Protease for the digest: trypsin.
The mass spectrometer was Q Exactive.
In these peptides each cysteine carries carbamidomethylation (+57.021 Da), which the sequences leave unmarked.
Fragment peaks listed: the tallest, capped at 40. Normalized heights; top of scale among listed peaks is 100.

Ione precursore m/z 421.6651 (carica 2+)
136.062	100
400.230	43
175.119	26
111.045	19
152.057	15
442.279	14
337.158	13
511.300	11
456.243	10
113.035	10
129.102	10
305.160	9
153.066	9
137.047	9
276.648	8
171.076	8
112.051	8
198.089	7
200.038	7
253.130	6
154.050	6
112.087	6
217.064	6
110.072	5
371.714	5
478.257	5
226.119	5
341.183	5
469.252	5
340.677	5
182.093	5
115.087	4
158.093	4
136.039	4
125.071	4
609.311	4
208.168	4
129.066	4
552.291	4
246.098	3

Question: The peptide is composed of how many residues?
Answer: A total of 7 residues.

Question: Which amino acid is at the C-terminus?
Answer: Arginine [R].

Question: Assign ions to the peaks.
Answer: 175.119 [y1+ +R], 400.230 [y3+ +PQ], 129.066 [b2+ +AG], 158.093 [y1-NH3+], 337.158 [y6-H3PO4++], 198.089 [b3-H3PO4+], 112.087 [Imm-R-NH3]

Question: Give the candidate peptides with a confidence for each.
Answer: AGS[+79.9663]M[+15.9949]PQR
Est. probability: 99%